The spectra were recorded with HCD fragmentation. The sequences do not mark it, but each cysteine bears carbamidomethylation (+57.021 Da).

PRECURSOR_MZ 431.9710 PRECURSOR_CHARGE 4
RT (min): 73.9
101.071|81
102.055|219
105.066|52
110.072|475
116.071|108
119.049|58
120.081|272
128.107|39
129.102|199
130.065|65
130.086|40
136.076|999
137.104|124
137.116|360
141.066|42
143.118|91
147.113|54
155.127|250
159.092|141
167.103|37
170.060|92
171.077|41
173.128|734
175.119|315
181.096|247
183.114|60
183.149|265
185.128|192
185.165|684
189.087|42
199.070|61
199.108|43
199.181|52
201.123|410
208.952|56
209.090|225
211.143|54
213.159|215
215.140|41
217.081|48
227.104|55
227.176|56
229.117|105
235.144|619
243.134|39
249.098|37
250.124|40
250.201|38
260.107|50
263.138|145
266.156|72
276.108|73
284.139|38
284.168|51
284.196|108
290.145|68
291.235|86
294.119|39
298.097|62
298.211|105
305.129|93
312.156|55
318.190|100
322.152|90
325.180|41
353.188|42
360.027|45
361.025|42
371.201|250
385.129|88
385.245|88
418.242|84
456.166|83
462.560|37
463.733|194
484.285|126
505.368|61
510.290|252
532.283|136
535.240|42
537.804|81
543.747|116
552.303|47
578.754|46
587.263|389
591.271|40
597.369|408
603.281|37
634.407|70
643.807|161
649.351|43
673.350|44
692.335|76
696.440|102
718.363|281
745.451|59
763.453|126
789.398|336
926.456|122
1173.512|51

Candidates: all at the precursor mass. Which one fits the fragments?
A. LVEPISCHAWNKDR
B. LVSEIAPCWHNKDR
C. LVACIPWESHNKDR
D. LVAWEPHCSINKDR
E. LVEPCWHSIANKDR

The answer is A, LVEPISCHAWNKDR. Matched b and y ions stand at 14 for A, 6 for B, 7 for C, 7 for D and 8 for E.

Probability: 99%
Peak assignments:
- y1, 175.119
- y2, 290.145
- y3, 418.242
- y4, 532.283
- y5, 718.363
- y6, 789.398
- y7, 926.456
- y7++, 463.733
- y8++, 543.747
- y9, 1173.512
- y9++, 587.263
- y10++, 643.807
- y11++, 692.335
- b2, 213.159
- y8-NH3++, 535.240
- y9-NH3++, 578.754
- a2, 185.165
- internal SCH, 385.129
- internal SCHA, 456.166
- imm(E), 102.055
- imm(H), 110.072
- imm(W), 159.092